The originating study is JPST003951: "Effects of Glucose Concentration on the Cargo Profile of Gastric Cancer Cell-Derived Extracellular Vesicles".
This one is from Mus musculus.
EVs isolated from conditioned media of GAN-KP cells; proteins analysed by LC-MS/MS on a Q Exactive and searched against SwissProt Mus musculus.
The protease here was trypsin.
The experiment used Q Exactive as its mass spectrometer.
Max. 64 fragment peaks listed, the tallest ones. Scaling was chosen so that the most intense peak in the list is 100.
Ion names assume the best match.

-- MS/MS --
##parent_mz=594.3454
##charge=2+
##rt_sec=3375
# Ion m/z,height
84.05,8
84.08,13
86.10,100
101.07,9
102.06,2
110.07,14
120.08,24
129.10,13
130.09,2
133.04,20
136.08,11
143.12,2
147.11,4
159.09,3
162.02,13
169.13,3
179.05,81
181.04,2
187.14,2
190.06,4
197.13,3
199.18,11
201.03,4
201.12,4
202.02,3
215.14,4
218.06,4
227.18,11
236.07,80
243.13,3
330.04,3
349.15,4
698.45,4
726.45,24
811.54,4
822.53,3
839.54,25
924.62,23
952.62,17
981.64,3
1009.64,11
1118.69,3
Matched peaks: 179.05 (y1+), 236.07 (y2+), 349.15 (y3+), 215.14 (b2+), 726.45 (b6+), 839.54 (b7+), 952.62 (b8+), 1009.64 (b9+), 218.06 (y2-H2O+), 197.13 (b2-H2O+), 187.14 (a2+), 698.45 (a6+), 811.54 (a7+), 924.62 (a8+), 981.64 (a9+), 199.18 (internal-LL-CO), 227.18 (internal-LL), 243.13 (internal-LE), 84.05 (immonium E-H2O), 86.10 (immonium L/I), 102.06 (immonium E), 133.04 (immonium C(cam))
Candidate: ITLRLELLGC[Carbamidomethyl] [near certain]
Calculated mass: 1186.6744 Da
Precursor error: +1.6 ppm
Matched intensity: 77%
Backbone bonds with an ion: 5 of 9
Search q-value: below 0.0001
Protein: Lactadherin (Mfge8, P21956)
Taxon: Mus musculus
Stretches of unproven order: I1-T2, L3-E6